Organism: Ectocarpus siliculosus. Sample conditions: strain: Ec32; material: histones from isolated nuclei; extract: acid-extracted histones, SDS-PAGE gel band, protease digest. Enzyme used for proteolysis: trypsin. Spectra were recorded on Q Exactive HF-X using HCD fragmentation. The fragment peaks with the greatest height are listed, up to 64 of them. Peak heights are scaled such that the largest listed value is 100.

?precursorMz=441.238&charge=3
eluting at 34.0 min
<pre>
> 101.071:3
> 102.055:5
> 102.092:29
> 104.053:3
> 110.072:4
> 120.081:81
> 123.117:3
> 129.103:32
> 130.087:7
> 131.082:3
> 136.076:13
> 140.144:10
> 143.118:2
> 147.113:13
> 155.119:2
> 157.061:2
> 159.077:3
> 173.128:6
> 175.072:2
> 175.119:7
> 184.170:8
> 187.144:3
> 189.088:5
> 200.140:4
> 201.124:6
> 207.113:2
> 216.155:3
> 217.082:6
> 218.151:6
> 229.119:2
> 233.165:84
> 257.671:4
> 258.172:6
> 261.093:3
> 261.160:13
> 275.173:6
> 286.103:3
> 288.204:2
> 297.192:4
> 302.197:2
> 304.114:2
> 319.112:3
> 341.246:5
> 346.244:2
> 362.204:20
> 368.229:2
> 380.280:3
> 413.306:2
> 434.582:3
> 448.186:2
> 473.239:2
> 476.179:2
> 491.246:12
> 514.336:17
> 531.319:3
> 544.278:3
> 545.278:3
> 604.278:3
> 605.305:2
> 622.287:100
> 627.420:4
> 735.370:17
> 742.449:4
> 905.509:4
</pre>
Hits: {"LSSEYDLPAKAK": "90%"}
Modified residues: none
Monoisotopic mass: 1320.6925 Da
Matched intensity: 20%
Cleavages seen: 8 of 11
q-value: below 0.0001
Source protein: Uncharacterized protein (Esi_0474_0004, D7G2F4)
Taxon: Ectocarpus siliculosus
Neutral mass: 1320.692 Da
Order taken from the database: L1-S2, S3-E4, P8-A9
Peak identities:
102.06,E immonium
129.10,y1-H2O
130.09,y1-NH3
136.08,Y immonium
147.11,y1
173.13,a2
200.14,y2-H2O
201.12,b2
218.15,y2
257.67,y5 2+
346.24,y3
514.34,y5
627.42,y6
742.45,y7
905.51,y8